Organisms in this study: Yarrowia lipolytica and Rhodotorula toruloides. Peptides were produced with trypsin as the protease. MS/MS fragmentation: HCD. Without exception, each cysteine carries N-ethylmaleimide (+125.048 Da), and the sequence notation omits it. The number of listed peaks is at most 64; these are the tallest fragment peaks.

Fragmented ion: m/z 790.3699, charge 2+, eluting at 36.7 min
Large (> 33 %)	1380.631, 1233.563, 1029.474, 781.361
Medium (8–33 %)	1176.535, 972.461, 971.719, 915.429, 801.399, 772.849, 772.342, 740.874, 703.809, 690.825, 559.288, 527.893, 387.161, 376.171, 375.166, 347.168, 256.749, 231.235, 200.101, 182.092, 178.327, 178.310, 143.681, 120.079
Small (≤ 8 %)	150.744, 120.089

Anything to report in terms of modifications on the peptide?
Nope.

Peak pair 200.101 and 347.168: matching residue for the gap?
Gap of 147.067 observed, consistent with residue mass 147.068 for phenylalanine (F).

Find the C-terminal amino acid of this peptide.
It is arginine (R).

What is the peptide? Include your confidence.
1. QAFGFGGGGGGQQQQR - 99%

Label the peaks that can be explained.
| m/z | ion |
|---|---|
| 120.079 | imm. F |
| 182.092 | b2-H2O |
| 200.101 | b2 |
| 347.168 | b3 |
| 387.161 | b4-NH3 |
| 559.288 | y4 |
| 690.825 | y14++ |
| 781.361 | p-H2O++ |
| 801.399 | y7 |
| 915.429 | y9 |
| 972.461 | y10 |
| 1029.474 | y11 |
| 1176.535 | y12 |
| 1233.563 | y13 |
| 1380.631 | y14 |

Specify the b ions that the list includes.
b2 and b3.

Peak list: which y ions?
y4, y7, y9, y10, y11, y12, y13 and y14.